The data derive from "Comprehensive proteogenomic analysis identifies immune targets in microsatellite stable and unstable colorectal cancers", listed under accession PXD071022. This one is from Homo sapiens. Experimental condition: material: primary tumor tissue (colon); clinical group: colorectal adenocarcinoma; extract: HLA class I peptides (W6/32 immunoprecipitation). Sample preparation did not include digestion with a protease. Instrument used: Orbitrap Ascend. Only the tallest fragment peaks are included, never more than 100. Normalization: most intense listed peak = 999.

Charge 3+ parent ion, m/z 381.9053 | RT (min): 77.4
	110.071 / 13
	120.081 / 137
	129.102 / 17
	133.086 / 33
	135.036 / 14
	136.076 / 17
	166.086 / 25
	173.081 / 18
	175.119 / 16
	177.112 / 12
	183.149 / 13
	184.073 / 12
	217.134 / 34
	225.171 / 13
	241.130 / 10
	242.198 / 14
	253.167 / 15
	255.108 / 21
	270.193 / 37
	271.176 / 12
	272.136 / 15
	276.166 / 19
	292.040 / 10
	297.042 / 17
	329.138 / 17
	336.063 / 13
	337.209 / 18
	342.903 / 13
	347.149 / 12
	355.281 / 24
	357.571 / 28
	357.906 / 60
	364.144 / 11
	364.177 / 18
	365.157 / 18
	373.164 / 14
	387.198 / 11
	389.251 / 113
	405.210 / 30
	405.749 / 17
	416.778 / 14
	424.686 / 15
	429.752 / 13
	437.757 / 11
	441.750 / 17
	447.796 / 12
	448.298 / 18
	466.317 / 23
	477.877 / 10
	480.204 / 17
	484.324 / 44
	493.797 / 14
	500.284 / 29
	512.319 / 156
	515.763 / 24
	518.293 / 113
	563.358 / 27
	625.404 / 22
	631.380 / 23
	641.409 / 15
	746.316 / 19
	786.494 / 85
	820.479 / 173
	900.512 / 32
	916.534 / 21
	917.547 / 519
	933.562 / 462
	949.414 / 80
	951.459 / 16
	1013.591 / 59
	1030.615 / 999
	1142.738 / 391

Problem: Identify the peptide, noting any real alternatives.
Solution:
  ILPFQRITR: 0.85
  LLPFQRITR: 0.15
The sequence fits with Ile and with Leu.

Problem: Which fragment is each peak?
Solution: 120.08 is immonium F | 175.12 is y1+ | 242.20 is internal RI-CO | 270.19 is internal RI | 276.17 is y2+ | 337.21 is y5++ | 389.25 is y3+ | 820.48 is y6+ | 900.51 is y7-NH3+ | 1013.59 is y8-NH3+ | 1030.62 is y8+